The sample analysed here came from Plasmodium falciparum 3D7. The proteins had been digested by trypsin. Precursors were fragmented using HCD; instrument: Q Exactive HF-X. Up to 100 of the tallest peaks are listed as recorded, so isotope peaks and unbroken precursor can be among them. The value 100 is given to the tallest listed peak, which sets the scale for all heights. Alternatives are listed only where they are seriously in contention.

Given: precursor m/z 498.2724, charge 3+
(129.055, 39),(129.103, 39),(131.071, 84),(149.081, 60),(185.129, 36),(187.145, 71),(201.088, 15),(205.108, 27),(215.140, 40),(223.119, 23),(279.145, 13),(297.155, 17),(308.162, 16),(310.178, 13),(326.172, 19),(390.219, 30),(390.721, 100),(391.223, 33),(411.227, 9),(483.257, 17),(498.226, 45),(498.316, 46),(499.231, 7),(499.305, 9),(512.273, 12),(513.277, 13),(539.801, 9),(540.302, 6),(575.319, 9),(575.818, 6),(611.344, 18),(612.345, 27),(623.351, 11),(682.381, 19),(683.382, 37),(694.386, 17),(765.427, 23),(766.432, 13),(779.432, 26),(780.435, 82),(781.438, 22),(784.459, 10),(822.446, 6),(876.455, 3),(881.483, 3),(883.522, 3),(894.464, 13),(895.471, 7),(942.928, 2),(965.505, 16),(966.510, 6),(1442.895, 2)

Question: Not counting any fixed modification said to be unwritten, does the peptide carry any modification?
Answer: No, none to report.

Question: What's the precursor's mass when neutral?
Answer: First m/z − 1.00728, then × 3: 1491.795 Da.

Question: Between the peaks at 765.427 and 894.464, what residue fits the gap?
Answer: Peak-to-peak difference 129.037; matches glutamate (E), residue mass 129.043.

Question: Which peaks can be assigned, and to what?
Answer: 310.18 y2 | 623.35 y5 | 694.39 y6 | 765.43 y7 | 894.46 y8 | 965.51 y9 | 483.26 y9++ | 539.80 y10++ | 575.32 y11++ | 682.38 y13++ | 129.10 y1-H2O | 876.46 y8-H2O | 326.17 b3-H2O | 540.30 y10++ iso1 | 575.82 y11++ iso1 | 766.43 y7 iso1 | 895.47 y8 iso1 | 966.51 y9 iso1

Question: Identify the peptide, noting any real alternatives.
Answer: ETLALAEAAANKYK
Confidence in the match: confident
Runners-up: none in contention

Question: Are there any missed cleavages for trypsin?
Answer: 1, namely after K12.

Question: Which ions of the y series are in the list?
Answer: y2, y5, y6, y7, y8, y9, y10, y11 and y13.

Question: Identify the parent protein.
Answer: Heat shock protein 101 (PF3D7_1116800, Q8IIJ8), residues 120 to 133.

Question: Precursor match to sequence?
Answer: The calculated m/z is 498.2717, so the error is +1.4 ppm.